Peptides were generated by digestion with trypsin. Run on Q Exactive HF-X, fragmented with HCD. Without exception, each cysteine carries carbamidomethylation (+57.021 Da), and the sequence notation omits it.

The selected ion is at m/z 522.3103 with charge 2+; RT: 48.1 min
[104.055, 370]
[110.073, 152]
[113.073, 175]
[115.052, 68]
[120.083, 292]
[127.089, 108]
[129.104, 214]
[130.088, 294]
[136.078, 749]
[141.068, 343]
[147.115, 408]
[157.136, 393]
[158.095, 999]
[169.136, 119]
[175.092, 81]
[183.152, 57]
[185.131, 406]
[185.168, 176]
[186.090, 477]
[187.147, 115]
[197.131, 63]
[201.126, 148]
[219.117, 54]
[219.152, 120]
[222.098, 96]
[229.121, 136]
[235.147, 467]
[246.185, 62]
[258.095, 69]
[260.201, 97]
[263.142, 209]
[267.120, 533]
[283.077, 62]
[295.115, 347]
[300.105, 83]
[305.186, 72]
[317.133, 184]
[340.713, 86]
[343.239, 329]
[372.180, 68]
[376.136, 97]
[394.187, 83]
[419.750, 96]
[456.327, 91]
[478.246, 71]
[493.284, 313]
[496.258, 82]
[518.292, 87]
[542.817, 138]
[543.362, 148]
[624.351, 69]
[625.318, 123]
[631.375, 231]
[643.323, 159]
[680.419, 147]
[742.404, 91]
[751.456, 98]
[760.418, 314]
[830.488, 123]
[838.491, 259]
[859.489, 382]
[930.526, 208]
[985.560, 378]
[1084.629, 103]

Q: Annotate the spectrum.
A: 147.115 y1; 260.201 y2; 518.292 y4; 631.375 y5; 760.418 y6; 859.489 y7; 930.526 y8; 185.131 b2; 129.104 y1-H2O; 130.088 y1-NH3; 742.404 y6-H2O; 157.136 a2; 372.180 internal EIE

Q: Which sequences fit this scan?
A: LAVEIEELK (confidence 0.99)
Looks chimeric with: NAMYVFSAHSLPVK, 3+, precursor 521.95. Ions: 186.090 b2; 246.185 y2; 317.133 b3; 343.239 y3; 456.327 y4; 680.419 y6; 751.456 y7; 838.491 y8; 985.560 y9; 1084.629 y10